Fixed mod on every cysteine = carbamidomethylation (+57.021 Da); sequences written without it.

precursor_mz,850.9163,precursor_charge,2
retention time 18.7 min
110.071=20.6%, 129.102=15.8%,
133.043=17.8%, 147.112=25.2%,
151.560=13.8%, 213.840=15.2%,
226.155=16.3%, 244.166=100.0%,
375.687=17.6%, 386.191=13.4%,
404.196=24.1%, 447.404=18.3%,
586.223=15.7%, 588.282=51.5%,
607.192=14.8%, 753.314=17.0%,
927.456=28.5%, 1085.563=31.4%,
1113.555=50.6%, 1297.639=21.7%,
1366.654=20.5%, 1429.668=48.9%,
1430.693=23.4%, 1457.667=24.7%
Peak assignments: 147.112 = y1 +K, 244.166 = y2 +P, 404.196 = y3 +C, 588.282 = y5 +PS, 927.456 = b8, 1113.555 = b10 +VS, 1297.639 = b12 +PS, 1457.667 = b13 +C, 129.102 = y1-H2O, 226.155 = y2-H2O, 1085.563 = a10, 1429.668 = a13, 133.043 = imm. C(cam)
Rank 1: ARDEVLENVSPSCPK
Probability: 90%
Elemental formula: C70H117N21O26S | Theoretical neutral mass: 1699.8199 Da | Precursor error: -1.1 ppm | Precursor neutral mass: 1699.818 Da | Peptide ends: one end was not made by the enzyme | Order taken from the database: A1-N8, V9-S10, P11-S12

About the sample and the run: Enzyme used for proteolysis: trypsin. Spectra from Q Exactive.